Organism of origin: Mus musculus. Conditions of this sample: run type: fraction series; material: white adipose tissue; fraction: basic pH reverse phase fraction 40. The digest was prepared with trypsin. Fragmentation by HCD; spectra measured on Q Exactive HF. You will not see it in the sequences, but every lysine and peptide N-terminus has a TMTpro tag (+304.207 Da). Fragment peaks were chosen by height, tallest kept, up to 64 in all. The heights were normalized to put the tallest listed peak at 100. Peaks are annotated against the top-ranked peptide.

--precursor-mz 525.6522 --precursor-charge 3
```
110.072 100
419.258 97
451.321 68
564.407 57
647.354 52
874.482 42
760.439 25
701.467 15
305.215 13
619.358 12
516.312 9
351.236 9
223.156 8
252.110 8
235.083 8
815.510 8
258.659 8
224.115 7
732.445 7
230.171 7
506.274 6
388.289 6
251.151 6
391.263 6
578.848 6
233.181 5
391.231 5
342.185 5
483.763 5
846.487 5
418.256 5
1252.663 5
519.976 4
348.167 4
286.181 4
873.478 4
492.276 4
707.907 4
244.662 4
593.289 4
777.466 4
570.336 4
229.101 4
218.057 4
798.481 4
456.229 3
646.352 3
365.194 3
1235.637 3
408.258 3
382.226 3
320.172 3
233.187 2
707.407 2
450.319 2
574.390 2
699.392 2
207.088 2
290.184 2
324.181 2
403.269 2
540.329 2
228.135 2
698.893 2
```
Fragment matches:
- y1 +K, 451.321
- y2 +L, 564.407
- y3 +H, 701.467
- y3^2+, 351.236
- y4 +N, 815.510
- y4^2+, 408.258
- y7^2+ +PML, 578.848
- b1 +N, 419.258
- b2 +P, 516.312
- b3 +M, 647.354
- b4 +L, 760.439
- b5 +N, 874.482
- b6^2+ +H, 506.274
- y4-NH3, 798.481
- y7-NH3^2+, 570.336
- a1, 391.263
- a3, 619.358
- a4, 732.445
- a5, 846.487
- parent-NH3^3+, 519.976
- int(HL-CO), 223.156
- int(NH-CO), 224.115
- int(LN), 228.135
- int(PM), 229.101
- int(HL), 251.151
- int(NH), 252.110
- int(PML), 342.185
- int(LNH), 365.194
- int(PMLN), 456.229
- int(PMLNH), 593.289
- immonium H, 110.072
- tag ion, 305.215
Best hit: NPMLNHLK, 0.99
Mods: only the fixed ones
Calculated monoisotopic mass: 1573.9260 Da
Matched intensity: 84%
Bonds covered: 7 of 7
Neutral mass: 1573.935 Da
Residues whose order the peaks leave open: none